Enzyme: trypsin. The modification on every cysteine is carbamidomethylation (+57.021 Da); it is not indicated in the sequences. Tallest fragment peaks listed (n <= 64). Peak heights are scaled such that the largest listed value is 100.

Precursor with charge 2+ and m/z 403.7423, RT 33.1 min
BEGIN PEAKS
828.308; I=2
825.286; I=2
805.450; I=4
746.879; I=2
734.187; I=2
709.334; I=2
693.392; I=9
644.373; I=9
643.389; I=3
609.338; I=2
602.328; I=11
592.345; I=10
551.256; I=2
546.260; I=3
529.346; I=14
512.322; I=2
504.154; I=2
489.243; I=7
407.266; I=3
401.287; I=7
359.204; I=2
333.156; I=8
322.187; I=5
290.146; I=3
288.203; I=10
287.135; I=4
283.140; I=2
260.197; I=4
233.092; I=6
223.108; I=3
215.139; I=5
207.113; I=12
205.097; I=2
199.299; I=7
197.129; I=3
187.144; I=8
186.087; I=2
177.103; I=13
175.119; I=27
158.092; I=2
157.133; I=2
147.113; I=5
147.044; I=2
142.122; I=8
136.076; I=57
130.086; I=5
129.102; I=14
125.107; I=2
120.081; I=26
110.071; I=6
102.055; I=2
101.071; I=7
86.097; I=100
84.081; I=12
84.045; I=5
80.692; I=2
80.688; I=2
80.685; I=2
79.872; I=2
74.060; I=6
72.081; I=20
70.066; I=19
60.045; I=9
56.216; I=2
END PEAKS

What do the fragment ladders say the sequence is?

Precursor (2+) at m/z 403.7423: neutral mass 805.470 Da.

The y ions, taken from the C-terminus, build up from water plus a proton (19.018):
y1 147.113: +128.095 = K
y2 260.197: +113.084 = L/I
y3 407.266: +147.069 = F
y5 592.345: +185.079 = a mass that would fit A + N, or G + Q
y6 693.392: +101.047 = T
MH+ - last y ion: 113.09 = L/I

What the steps support is LT[185.079]FLK; they leave the rest open. L = Leu or Ile.

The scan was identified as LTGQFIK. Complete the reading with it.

185.079 = GQ (calculated 185.080)
Calculated mass 805.470 Da; observed 805.470 Da.

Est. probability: 0.98
Assigned peaks:
ion	m/z
imm(T)	74.060
imm(Q-NH3)	84.045
imm(K-NH3)	84.081
imm(L/I)	86.097
imm(Q)	101.071
imm(F)	120.081
y1-H2O	129.102
y1-NH3	130.086
y1	147.113
a2	187.144
b2-H2O	197.129
b2	215.139
y2	260.197
internal-TGQ	287.135
internal-GQF	333.156
y3	407.266
y5	592.345
y6	693.392